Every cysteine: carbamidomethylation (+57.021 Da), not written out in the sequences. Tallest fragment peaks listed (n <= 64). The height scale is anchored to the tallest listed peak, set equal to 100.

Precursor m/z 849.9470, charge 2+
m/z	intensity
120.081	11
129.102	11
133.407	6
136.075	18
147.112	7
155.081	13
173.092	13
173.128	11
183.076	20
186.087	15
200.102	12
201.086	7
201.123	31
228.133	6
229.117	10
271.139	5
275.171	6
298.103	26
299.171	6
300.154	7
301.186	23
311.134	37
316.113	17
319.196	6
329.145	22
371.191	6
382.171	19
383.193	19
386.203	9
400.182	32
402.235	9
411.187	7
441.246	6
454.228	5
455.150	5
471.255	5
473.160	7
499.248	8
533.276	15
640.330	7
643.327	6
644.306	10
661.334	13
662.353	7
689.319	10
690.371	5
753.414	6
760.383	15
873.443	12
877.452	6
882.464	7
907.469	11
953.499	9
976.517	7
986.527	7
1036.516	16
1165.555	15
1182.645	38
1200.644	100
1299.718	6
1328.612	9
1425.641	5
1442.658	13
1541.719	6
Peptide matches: {"EAQAVPATLQELEATK": 0.90}
Modified residues: none
Formula: C73H123N19O27
Precursor error: -2.4 ppm
Cleavages seen: 7 of 15
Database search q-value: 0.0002
Species: Mus musculus
Order taken from the database: E1-A2, P6-Q10, E11-E13, A14-T15
Fragment ions: 147.112 y1; 319.196 y3; 690.371 y6; 1200.644 y11; 1299.718 y12; 201.086 b2; 329.145 b3; 400.182 b4; 499.248 b5; 129.102 y1-H2O; 301.186 y3-H2O; 1182.645 y11-H2O; 183.076 b2-H2O; 311.134 b3-H2O; 382.171 b4-H2O; 173.092 a2; 471.255 a5; 200.102 internal AQ; 271.139 internal AQA; 299.171 internal QAV; 371.191 internal LQE; 640.330 internal PATLQE

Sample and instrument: The sample analysed here came from Mus musculus. Recorded for this sample: genotype: wild type. The protease used was trypsin. The measurements used Q Exactive Plus as the mass spectrometer and HCD for fragmentation.